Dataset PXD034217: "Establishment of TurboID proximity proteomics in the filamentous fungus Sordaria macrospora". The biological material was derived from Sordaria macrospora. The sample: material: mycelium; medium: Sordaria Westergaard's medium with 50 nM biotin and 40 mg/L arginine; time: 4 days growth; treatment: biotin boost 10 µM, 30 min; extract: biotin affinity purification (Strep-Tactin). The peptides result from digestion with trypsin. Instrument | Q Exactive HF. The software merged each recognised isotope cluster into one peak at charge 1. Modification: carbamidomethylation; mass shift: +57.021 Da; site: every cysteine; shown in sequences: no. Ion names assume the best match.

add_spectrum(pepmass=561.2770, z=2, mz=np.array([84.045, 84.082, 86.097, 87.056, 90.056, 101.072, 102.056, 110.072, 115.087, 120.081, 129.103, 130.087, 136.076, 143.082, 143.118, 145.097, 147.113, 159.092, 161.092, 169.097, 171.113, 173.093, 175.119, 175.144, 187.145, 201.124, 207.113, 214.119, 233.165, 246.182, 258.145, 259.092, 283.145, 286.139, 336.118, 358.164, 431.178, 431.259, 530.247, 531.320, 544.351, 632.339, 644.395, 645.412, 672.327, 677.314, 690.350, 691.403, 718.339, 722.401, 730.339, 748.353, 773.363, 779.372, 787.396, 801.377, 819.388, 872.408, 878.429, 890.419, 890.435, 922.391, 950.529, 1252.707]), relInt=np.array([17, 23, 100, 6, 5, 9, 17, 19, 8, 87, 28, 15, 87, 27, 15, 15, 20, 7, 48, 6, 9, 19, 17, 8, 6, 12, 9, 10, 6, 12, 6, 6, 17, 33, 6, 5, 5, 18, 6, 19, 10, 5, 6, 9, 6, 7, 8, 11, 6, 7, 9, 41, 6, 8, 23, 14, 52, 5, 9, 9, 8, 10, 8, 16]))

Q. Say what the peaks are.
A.
mz,ion
90.06,y1 +A
161.09,y2 +A
173.09,b2 +TA
431.18,b4 +EE
530.25,b5 +V
677.31,b6 +F
748.35,b7 +A
819.39,b8 +A
890.42,b9 +A
143.08,y2-H2O
214.12,y3-H2O
730.34,b7-H2O
801.38,b8-H2O
145.10,a2
358.16,int(EEV)
84.05,imm(E-H2O)
102.06,imm(E)
120.08,imm(F)

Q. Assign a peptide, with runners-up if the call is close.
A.
  TAEEVFAAAAAA - firm